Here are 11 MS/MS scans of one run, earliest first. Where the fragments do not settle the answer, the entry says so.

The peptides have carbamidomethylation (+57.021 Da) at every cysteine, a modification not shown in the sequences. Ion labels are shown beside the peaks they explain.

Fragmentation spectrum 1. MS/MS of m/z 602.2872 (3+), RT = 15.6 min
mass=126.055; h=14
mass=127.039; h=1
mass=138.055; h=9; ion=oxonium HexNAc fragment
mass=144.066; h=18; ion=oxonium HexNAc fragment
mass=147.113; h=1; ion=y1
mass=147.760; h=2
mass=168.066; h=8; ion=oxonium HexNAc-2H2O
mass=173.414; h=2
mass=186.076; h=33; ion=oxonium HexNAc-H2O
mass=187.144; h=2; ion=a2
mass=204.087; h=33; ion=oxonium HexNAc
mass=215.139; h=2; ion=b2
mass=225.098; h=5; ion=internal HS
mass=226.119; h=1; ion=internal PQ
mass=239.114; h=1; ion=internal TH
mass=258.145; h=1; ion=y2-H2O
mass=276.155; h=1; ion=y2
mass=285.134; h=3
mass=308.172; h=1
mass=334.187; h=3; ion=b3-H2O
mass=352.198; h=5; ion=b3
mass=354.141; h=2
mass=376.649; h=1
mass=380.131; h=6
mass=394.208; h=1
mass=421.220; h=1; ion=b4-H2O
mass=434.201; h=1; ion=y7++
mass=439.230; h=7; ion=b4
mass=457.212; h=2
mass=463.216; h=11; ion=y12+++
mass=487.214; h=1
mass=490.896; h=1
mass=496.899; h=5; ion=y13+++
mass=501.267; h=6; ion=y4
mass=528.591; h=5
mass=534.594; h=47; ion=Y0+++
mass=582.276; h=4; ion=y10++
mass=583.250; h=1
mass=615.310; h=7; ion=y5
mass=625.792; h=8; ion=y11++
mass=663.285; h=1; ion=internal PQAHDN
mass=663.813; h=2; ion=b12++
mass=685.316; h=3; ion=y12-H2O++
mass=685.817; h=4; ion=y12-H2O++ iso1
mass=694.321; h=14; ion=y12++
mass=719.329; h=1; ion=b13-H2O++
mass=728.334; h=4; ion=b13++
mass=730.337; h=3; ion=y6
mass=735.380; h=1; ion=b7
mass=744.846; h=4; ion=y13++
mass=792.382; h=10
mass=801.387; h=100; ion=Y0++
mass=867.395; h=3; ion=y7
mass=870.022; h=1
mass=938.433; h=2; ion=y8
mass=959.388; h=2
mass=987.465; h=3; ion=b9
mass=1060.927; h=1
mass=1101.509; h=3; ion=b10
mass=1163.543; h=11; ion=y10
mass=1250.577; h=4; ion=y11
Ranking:
1. ITHSPQAHDNPQEK with O-linked sugar of composition HexNAc1 (+203.079 Da) (unlocalised) (confidence 90%)
Precursor neutral mass: 1803.840 Da

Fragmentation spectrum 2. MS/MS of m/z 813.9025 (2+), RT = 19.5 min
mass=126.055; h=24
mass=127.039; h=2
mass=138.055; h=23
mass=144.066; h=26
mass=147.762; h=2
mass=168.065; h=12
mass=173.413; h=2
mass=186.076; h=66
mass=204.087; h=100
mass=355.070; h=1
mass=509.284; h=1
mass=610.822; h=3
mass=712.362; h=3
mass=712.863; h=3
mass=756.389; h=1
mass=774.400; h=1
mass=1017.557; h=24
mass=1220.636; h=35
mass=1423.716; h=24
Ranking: none found
Precursor neutral mass: 1625.790 Da

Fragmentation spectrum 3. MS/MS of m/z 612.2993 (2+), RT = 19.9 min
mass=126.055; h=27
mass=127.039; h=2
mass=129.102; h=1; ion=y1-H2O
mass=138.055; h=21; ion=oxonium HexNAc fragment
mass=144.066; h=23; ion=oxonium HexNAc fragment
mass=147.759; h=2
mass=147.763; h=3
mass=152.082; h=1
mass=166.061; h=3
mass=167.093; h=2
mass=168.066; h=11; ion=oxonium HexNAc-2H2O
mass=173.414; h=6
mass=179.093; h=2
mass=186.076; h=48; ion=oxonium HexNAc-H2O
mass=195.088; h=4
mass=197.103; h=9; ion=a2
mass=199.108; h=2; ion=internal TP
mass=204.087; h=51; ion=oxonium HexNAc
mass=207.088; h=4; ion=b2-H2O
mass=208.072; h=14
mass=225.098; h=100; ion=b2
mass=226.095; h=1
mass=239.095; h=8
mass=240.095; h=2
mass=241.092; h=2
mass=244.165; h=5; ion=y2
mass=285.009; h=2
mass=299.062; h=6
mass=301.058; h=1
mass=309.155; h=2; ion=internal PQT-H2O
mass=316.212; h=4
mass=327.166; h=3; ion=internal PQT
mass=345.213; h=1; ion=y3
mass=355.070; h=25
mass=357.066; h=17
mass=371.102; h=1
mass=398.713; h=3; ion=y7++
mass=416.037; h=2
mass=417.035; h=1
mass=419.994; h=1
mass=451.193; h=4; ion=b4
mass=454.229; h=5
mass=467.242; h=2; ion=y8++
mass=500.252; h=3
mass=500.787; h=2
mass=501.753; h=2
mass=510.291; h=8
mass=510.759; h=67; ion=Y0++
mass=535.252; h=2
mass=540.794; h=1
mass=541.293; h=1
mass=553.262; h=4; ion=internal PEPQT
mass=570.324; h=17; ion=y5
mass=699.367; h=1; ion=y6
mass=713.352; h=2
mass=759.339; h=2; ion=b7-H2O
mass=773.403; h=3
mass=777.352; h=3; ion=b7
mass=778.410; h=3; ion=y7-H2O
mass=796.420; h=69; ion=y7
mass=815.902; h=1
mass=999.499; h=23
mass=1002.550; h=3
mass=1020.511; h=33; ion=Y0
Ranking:
1. SHPEPQTPK and O-linked sugar of composition HexNAc1 (+203.079 Da), position not fixed by the fragments (confidence 90%)
Precursor neutral mass: 1222.584 Da

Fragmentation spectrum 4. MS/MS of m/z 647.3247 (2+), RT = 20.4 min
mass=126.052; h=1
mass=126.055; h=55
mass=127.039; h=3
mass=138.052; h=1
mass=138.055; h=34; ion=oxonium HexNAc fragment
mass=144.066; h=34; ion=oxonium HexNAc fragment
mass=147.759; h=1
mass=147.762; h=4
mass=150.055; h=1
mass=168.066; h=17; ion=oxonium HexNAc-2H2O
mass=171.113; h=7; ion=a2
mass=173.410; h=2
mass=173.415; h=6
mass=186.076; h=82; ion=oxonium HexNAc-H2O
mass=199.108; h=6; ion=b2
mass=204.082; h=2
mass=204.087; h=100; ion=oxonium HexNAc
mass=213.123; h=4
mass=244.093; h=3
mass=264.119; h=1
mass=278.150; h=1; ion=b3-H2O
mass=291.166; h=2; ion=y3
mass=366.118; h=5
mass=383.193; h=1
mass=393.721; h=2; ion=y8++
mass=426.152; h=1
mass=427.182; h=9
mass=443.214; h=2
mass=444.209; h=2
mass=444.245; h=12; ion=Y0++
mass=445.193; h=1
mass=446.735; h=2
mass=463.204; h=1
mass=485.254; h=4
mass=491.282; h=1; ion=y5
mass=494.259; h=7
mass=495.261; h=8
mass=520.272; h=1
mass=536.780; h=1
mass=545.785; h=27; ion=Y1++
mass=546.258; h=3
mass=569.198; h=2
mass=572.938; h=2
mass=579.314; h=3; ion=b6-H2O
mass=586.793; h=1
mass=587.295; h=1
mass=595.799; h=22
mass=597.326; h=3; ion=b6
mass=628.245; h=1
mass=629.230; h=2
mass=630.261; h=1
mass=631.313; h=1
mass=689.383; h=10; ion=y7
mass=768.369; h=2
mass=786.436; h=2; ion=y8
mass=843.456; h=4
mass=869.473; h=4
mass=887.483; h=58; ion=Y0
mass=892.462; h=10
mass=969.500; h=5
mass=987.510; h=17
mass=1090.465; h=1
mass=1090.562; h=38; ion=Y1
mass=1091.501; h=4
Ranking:
1. TPPTTVSGK, carrying O-linked sugar of composition HexNAc2 (+406.159 Da) at an undetermined site (confidence 90%)
Precursor neutral mass: 1292.635 Da

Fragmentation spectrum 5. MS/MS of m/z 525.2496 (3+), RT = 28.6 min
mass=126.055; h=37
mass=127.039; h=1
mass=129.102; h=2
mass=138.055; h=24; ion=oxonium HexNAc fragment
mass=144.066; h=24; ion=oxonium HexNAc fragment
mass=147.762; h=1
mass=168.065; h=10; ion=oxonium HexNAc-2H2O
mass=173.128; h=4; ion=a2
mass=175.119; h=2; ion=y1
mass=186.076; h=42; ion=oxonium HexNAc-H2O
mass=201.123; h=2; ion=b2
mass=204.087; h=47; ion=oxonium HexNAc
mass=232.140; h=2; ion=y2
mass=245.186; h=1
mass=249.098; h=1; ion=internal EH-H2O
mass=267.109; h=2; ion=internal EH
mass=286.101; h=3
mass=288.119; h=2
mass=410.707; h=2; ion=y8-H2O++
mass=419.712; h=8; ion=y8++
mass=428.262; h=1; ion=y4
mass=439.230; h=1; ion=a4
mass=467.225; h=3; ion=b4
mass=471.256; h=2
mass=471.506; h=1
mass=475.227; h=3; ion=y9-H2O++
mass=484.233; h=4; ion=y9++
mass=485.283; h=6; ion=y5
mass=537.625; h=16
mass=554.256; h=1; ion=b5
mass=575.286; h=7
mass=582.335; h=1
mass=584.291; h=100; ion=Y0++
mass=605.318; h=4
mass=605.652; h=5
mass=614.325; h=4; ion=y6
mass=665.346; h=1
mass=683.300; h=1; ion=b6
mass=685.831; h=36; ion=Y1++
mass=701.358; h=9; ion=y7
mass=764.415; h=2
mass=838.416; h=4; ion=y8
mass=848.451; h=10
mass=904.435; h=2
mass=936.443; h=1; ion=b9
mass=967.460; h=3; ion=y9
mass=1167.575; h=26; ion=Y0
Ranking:
1. SLEHSEGPVGR with O-linked sugar of composition HexNAc2 (+406.159 Da) (unlocalised) (confidence 90%)
Precursor neutral mass: 1572.727 Da

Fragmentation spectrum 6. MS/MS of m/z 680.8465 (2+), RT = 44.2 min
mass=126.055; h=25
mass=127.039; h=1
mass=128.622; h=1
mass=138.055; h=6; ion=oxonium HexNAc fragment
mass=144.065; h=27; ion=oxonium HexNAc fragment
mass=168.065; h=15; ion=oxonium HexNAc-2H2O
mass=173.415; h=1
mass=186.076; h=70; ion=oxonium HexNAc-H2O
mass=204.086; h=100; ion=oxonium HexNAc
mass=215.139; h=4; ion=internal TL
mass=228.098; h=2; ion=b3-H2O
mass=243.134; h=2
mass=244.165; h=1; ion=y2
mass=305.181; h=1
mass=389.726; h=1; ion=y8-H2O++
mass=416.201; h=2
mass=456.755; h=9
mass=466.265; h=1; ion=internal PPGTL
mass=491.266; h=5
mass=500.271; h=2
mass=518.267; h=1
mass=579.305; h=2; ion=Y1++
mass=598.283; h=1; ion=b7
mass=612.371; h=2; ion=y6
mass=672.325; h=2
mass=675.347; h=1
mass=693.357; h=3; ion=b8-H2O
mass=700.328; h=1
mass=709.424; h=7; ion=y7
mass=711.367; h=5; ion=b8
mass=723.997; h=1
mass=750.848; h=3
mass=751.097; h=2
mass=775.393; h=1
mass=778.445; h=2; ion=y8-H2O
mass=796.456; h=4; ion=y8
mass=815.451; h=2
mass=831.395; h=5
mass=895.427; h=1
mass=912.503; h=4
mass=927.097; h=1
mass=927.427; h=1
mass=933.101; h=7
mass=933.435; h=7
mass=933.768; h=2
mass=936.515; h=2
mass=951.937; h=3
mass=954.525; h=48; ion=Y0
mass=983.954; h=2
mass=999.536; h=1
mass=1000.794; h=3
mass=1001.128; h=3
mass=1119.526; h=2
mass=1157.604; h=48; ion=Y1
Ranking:
1. ASSPPGTLPK with O-linked sugar of composition HexNAc2 (+406.159 Da) (unlocalised) (confidence 90%)
Precursor neutral mass: 1359.678 Da

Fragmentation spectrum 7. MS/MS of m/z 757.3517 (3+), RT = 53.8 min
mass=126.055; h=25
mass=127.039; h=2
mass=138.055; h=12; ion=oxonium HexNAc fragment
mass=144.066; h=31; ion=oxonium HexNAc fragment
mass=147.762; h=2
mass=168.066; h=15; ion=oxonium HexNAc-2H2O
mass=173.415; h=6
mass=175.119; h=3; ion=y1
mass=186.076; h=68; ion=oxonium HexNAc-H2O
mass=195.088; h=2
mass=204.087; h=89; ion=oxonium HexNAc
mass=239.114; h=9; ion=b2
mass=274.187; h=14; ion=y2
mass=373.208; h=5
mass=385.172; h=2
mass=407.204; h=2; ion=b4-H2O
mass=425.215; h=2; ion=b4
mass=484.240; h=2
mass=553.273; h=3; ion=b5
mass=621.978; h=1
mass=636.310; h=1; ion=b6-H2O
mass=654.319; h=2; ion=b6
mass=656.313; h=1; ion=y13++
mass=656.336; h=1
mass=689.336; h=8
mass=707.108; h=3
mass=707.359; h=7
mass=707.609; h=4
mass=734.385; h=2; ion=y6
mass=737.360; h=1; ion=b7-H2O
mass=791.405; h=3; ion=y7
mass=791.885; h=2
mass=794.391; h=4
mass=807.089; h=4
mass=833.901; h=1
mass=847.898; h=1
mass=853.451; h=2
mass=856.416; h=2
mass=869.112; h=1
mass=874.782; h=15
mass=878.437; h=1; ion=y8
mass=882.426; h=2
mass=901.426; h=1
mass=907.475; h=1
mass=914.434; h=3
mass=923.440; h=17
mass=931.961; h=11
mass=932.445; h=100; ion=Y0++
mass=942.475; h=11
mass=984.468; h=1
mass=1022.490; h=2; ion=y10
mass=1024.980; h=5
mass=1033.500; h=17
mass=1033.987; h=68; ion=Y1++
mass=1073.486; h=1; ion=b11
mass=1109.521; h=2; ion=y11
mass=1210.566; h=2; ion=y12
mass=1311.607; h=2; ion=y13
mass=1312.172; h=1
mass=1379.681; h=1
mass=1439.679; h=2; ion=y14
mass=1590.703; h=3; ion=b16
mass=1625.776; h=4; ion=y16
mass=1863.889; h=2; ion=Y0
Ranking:
1. HTSVQTTSSGSGPFTDVR + O-linked sugar of composition HexNAc2 (+406.159 Da) (site open) (confidence 90%)
Precursor neutral mass: 2269.033 Da

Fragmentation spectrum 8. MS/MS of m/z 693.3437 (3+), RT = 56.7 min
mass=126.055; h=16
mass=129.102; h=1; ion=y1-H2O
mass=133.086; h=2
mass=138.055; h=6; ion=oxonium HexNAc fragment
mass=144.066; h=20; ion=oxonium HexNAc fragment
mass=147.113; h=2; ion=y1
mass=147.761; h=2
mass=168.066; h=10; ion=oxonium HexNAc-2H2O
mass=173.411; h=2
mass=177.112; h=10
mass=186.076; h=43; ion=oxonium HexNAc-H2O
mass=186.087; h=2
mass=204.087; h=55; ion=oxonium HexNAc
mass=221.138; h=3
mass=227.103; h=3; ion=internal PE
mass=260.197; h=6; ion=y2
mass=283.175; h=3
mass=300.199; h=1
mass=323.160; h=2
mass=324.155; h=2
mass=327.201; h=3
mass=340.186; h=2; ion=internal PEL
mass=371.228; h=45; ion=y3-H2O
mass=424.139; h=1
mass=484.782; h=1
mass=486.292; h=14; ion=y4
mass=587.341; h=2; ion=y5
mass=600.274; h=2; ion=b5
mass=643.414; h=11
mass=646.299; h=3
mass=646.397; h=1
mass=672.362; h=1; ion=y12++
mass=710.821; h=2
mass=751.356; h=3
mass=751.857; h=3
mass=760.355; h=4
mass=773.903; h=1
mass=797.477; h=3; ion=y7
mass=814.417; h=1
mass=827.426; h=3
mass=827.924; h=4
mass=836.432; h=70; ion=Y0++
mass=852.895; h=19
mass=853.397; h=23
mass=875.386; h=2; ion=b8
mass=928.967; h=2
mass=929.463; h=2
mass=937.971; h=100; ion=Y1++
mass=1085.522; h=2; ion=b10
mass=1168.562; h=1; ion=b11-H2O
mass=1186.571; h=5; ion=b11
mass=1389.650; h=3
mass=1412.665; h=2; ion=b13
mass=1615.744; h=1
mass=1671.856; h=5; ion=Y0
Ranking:
1. NVDRDSTSPLTPELK + O-linked sugar of composition HexNAc2 (+406.159 Da) (site open) (confidence 90%)
Precursor neutral mass: 2077.009 Da

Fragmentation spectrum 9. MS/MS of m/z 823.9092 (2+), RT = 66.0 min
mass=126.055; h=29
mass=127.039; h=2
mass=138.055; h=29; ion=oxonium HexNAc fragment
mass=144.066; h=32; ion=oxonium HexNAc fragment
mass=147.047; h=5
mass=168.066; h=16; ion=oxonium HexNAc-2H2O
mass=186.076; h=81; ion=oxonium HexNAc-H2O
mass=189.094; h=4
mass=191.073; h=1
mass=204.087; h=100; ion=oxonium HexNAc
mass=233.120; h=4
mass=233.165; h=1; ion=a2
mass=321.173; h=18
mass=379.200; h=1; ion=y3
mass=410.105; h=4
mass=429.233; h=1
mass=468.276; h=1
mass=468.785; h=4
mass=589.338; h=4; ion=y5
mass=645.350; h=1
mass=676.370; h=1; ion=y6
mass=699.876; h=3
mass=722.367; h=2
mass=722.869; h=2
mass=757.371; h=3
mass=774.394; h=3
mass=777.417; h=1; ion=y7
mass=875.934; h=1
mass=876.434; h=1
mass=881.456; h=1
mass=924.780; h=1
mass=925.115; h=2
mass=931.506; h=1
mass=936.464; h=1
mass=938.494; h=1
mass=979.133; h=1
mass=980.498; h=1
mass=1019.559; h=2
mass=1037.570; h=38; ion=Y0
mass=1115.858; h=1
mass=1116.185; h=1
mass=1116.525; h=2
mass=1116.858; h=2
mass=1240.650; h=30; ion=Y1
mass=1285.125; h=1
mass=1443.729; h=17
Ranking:
1. LFTSPIMTK and O-linked sugar of composition HexNAc3 (+609.238 Da), position not fixed by the fragments (confidence 90%)
Precursor neutral mass: 1645.804 Da

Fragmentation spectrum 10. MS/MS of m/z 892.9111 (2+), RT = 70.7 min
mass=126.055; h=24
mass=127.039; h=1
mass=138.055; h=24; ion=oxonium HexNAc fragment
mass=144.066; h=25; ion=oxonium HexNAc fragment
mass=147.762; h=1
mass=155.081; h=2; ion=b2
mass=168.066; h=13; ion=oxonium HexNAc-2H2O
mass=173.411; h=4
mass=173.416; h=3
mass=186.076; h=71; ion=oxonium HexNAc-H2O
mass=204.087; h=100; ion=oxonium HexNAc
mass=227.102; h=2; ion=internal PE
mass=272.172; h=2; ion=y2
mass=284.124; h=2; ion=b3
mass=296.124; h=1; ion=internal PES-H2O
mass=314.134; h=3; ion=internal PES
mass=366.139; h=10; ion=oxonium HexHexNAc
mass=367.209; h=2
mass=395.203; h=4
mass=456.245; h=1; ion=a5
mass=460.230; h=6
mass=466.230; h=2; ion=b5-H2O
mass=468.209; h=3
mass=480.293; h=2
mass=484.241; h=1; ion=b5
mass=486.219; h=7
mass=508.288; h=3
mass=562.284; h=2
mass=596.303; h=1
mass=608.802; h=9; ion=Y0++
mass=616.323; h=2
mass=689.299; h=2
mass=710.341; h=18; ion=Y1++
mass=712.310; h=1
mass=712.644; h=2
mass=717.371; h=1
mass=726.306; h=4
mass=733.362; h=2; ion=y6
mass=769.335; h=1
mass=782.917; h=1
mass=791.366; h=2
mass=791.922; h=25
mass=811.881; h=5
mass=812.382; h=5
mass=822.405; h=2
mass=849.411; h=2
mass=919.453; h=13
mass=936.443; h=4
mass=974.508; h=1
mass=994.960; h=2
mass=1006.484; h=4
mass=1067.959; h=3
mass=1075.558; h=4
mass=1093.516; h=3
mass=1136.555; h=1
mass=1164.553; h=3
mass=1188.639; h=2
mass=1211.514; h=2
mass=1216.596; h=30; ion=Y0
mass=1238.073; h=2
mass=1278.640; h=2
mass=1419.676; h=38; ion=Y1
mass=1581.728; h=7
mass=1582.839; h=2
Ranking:
1. GPESLSWTSPR with O-linked sugar of composition HexNAc2Hex1 (+568.212 Da); the site is not settled (confidence 90%)
Precursor neutral mass: 1783.808 Da

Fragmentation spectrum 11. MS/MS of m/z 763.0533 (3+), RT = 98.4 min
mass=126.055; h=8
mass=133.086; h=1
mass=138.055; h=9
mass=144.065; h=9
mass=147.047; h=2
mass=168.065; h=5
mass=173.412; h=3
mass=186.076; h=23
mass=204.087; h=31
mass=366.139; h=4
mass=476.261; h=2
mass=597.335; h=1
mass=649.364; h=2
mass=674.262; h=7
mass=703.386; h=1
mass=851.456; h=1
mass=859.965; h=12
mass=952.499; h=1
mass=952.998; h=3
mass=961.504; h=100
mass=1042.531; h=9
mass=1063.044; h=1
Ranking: no reliable match
Precursor neutral mass: 2286.138 Da

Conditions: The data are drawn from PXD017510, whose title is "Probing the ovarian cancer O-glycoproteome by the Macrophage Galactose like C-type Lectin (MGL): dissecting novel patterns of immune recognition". Sampled organism(s): Homo sapiens. Cell lysate or neuraminidase-treated conditioned medium digested with trypsin, C18 cleanup, neuraminidase, VVA lectin weak affinity chromatography enrichment of Tn glycopeptides, StageTip desalting; nanoLC Orbitrap Fusion with top-5 HCD and ETD fragmentation. Sample details: strain: OVCAR-3; material: total cell lysate; genotype: COSMC knockout (SimpleCell); medium: RPMI 1640 with 10% fetal calf serum; health: ovarian cancer; extract: VVA lectin weak affinity chromatography Tn-glycopeptide enrichment. The protease used was trypsin. Instrument and fragmentation method: Orbitrap Fusion, HCD.